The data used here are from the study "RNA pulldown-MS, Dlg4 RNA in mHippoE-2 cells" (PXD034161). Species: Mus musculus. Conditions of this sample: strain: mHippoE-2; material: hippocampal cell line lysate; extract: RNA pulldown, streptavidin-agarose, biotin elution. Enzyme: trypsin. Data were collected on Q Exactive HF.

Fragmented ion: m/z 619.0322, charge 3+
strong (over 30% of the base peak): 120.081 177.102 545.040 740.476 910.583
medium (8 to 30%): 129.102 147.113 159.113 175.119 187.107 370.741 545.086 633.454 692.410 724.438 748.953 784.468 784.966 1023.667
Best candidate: VSTALSC(cam)LLGLPLRVQK [very strong, 99%]
PTMs: carbamidomethylation on C7
Chemical formula: C82H147N23O23S
Calculated monoisotopic mass: 1854.0761 Da
Explained intensity: 55%
Bonds covered: 8 of 16
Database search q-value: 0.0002
From protein: RNA 3'-terminal phosphate cyclase (RtcA, Q9D7H3)
Location: 22-38
Protein's organism: Mus musculus
Residues whose order the peaks leave open: V1-S2, S6-L8, G10-L11, P12-Q16
Peak annotations: 147.113 is y1+; 740.476 is y6+; 370.741 is y6++; 910.583 is y8+; 1023.667 is y9+; 692.410 is y12++; 748.953 is y13++; 784.468 is y14++; 187.107 is b2+; 129.102 is y1-H2O+; 159.113 is a2+; 784.966 is y14++ isotope